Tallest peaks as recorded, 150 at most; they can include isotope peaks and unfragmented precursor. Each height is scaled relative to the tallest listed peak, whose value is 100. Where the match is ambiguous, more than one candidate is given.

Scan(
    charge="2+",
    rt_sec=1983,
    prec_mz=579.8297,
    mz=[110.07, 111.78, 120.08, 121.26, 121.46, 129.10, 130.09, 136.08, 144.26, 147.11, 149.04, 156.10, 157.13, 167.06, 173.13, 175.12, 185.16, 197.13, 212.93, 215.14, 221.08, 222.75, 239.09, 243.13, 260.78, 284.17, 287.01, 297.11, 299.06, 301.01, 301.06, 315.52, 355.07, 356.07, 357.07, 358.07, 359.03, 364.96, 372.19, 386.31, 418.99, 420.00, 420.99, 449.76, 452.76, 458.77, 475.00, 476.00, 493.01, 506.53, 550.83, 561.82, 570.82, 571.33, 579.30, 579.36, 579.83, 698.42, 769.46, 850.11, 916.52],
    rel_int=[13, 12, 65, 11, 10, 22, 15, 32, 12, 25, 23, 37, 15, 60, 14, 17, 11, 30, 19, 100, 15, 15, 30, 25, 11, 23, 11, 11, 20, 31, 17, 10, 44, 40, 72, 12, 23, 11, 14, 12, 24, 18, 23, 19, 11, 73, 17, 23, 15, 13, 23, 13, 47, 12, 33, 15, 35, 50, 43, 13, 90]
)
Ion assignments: 215.14: a2, 916.52: y7, 458.77: y7++, 120.08: immonium F, 698.42: y5, 570.82: parent-H2O++, 769.46: y6, 579.83: parent++, 147.11: y1, 243.13: b2, 284.17: y2, 129.10: y1-H2O, 449.76: y7-H2O++, 579.36: y4-H2O, 130.09: y1-NH3, 372.19: b3-H2O, 110.07: immonium H, 571.33: parent-H2O++ isotope
Best candidate: EIFATK[Lactyl]LHK - 90%
Modified residues: lactylation on K6; Monoisotopic mass: 1157.6445 Da; Precursor mass error: +0.3 ppm; Bonds covered: 5 of 8; Measured neutral mass: 1157.645 Da; Residues the ladder does not order: E1-I2, T5-L7

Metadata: The sample is from Frankliniella sp. BIOUG14947-G11. Whole thrips ground in liquid nitrogen, urea lysis, TCA precipitation, trypsin digestion, anti-L-lactyllysine antibody immunoaffinity enrichment; nanoLC reversed-phase C18, 60 min gradient, Orbitrap data-dependent MS/MS (HCD). Sample conditions: material: whole insect; extract: anti-lactyllysine immunoaffinity enrichment. The sample was digested using trypsin. Acquisition: HCD on Q Exactive HF.